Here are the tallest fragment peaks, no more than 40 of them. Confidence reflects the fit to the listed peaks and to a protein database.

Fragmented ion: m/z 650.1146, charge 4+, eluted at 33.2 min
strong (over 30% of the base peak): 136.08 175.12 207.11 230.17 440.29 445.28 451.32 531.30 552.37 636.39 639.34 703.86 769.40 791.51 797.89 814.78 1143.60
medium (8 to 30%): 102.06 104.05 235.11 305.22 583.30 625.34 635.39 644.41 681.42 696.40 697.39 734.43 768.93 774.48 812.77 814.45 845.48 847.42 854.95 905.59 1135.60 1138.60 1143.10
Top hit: [+304.2071]-RVTLDGDSEEMGVIPSK[+304.2071]R
Posterior probability: 90%
Modifications: a TMTpro tag on the N-terminus and a TMTpro tag on K17; Cleavages seen: 8 of 17; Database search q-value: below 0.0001; Source protein: Disks large homolog 2 (Dlg2, Q91XM9); Protein's organism: Mus musculus
Explained peaks:
mz,ion
175.12,y1
791.51,y4
768.93,y11^2
854.95,y13^2
445.28,b5^2
531.30,b7^2
639.34,b9^2
703.86,b10^2
797.89,b12^2
847.42,b13^2
774.48,y4-17
644.41,b3-17
102.06,E immonium
104.05,M immonium
305.22,tag ion

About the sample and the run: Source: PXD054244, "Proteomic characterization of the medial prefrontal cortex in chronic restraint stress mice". The biological source of the sample is Mus musculus. Experimental condition: material: medial prefrontal cortex. Enzyme: trypsin. The instrument used was Orbitrap Fusion Lumos.